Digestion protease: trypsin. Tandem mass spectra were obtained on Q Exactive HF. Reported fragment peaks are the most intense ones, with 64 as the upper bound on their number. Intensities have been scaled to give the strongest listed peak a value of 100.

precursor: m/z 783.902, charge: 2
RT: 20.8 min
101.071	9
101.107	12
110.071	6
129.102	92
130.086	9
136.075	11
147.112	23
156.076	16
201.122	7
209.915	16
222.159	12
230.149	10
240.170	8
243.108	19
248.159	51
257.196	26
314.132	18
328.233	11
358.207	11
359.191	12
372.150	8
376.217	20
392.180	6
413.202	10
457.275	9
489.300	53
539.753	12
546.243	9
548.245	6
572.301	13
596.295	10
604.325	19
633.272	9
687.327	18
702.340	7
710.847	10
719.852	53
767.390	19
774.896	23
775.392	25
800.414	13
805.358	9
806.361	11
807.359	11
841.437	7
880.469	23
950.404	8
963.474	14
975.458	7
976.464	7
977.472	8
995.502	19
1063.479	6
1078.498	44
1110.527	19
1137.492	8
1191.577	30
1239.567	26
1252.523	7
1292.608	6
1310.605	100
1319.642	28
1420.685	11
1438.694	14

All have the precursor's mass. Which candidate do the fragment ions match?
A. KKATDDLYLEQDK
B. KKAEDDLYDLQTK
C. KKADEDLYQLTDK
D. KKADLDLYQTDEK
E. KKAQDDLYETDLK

Select B (KKAEDDLYDLQTK). Compare the matched b and y ions: 9 for A, 27 for B, 17 for C, 10 for D and 9 for E.

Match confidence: near certain, 99%
Labelled peaks: immonium Q 101.071 | a1 101.107 | y1-18 129.102 | y1-17 130.086 | immonium Y 136.075 | y1 147.112 | y2-18 230.149 | b2-17 240.170 | y2 248.159 | b2 257.196 | b3 328.233 | y3-18 358.207 | y3-17 359.191 | y3 376.217 | int DLY 392.180 | b4 457.275 | y4 489.300 | b9^2 539.753 | b5 572.301 | b10^2 596.295 | y5 604.325 | b6 687.327 | b12-17^2 702.340 | b12^2 710.847 | y12^2 719.852 | y6 767.390 | p-18^2 774.896 | p-17^2 775.392 | b7 800.414 | y7 880.469 | b8 963.474 | y8 995.502 | b9 1078.498 | y9 1110.527 | b10 1191.577 | y10 1239.567 | y11 1310.605 | b11 1319.642 | b12 1420.685 | y12 1438.694